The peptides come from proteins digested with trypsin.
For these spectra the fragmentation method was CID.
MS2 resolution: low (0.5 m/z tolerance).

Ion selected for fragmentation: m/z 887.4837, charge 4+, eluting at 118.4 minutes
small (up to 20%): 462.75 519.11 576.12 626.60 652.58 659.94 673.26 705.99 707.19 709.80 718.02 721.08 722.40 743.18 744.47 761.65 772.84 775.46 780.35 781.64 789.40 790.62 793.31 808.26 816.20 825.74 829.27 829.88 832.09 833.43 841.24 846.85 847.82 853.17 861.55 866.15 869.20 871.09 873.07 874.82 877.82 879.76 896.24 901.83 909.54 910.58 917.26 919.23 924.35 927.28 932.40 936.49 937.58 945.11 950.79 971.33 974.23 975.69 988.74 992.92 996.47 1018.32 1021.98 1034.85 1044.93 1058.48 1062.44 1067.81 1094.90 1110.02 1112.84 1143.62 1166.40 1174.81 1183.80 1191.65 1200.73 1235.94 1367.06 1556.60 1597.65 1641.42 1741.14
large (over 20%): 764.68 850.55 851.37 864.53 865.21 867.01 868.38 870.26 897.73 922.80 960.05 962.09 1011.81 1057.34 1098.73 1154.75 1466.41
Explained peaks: y15 2+ at 851.37; b20 2+ at 974.23; y17 2+ at 936.49; b7 at 707.19; b22 2+ at 1094.90; b24 2+ at 1200.73; y16-H2O at 1741.14
Proposed sequence: NDLAHGVNSGQGLGIEIIGTLQLVLCVLATTDRR
Conf.: almost certain
Modified residues: none
Elemental formula: C152H260N46O49S
Precursor mass error: +1.9 ppm
Share of listed intensity explained: 7%
Stretches of unproven order: N1-V7, N8-I17, I18-G19, L21-Q22, L23-V24, L25-R34